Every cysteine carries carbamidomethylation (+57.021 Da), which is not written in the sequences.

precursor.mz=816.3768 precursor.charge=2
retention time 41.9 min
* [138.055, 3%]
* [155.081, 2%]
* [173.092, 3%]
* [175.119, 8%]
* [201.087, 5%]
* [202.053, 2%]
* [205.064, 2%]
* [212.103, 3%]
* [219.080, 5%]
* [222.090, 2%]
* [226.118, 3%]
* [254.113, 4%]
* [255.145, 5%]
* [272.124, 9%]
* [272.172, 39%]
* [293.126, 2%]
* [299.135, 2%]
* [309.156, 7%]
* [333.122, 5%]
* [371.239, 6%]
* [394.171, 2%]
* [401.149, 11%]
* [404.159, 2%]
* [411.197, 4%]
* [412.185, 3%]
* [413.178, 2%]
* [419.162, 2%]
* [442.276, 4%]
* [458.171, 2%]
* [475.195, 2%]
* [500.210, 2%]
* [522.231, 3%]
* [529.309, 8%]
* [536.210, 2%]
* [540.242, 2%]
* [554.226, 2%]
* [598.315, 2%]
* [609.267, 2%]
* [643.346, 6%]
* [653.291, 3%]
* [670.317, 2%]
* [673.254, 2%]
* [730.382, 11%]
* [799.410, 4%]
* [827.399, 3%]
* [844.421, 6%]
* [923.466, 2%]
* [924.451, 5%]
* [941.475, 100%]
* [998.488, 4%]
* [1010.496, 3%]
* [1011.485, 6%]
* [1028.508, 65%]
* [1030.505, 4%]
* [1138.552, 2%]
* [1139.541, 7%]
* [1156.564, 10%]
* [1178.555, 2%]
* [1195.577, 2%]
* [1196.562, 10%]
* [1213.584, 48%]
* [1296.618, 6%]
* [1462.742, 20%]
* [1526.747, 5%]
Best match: EAAM(ox)GQSPNSNSAVPR
Confidence: very high, 99%
Precursor mass error: +1.3 ppm | Matched intensity: 84% | Bond coverage: 14 of 15 | Source protein: Uncharacterized protein (g.23088, A0A1B6FCN3) | Protein positions: 176-191 | Neutral mass: 1630.739 Da
Assignments:
mz,ion
941.48,y9
1028.51,y10
1213.58,y12
272.17,y2
730.38,y7
401.15,b4-H2O
1196.56,y12-NH3
1156.56,y11
272.12,b3
175.12,y1
529.31,y5
1139.54,y11-NH3
844.42,y8
371.24,y3
1296.62,y13-CH4SO
1011.49,y10-NH3
643.35,y6
255.15,y2-NH3
201.09,b2
924.45,y9-NH3
219.08,int. AM(ox)
333.12,int. M(ox)GQ
254.11,b3-H2O
442.28,y4
1010.50,y10-H2O
412.19,b5-CH4SO
173.09,a2
827.40,y8-NH3
212.10,int. PN
458.17,b5-H2O
673.25,b7-H2O
413.18,int. PNSN
299.14,int. SPN
500.21,int. PNSNS
205.06,int. M(ox)G
923.47,y9-H2O
540.24,b6-CH4SO
1138.55,y11-H2O
419.16,b4
1195.58,y12-H2O
404.16,int. AM(ox)GQ

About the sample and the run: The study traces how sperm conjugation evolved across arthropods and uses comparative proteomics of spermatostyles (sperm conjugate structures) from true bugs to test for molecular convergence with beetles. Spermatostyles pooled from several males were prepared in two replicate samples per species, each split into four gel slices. Sample details: organism: Cuerna striata; material: spermatostyles (pooled from several males); extract: SDS-PAGE gel slice, in-gel tryptic digest; fraction: gel slice 2. Proteins were subjected to digestion with trypsin. These spectra were measured on Orbitrap Fusion Lumos.